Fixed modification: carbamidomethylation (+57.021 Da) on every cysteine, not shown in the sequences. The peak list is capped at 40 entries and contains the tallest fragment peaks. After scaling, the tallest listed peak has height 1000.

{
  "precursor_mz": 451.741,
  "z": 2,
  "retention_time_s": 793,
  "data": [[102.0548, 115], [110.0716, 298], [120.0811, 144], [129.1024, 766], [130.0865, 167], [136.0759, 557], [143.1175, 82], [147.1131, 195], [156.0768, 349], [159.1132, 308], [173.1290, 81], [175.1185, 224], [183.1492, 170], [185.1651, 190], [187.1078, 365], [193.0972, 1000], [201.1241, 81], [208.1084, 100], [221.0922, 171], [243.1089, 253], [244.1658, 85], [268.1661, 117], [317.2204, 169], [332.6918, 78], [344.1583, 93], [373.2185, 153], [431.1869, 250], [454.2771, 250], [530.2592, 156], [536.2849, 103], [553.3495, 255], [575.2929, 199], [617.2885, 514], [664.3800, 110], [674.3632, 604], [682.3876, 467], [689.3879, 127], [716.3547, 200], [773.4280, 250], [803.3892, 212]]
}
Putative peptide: GYEVHGIK
Assignment confidence: high, 99%
Modified residues: none
Calculated mass: 901.4658 Da
Explained intensity: 46%
Cleavages seen: 5 of 7
Protein: GDP-mannose 4,6-dehydratase (gmd, Q06952)
Position in protein: 27-34
Species: Vibrio cholerae
Order not shown by the fragments: G1-Y2, G6-I7
Annotated peaks:
102.0548  immonium E
110.0716  immonium H
129.1024  y1-H2O
130.0865  y1-NH3
136.0759  immonium Y
147.1131  y1
193.0972  a2
221.0922  b2
317.2204  y3
332.6918  y6-H2O^2+
454.2771  y4
553.3495  y5
664.3800  y6-H2O
682.3876  y6

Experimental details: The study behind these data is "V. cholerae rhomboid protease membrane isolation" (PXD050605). The sample was prepared from Vibrio cholerae O1 biovar El Tor str. N16961. The sample: strain: N16961; material: membrane fraction; fraction: gel band 10. Digestion was done with trypsin. The spectra were recorded on Orbitrap Fusion Lumos.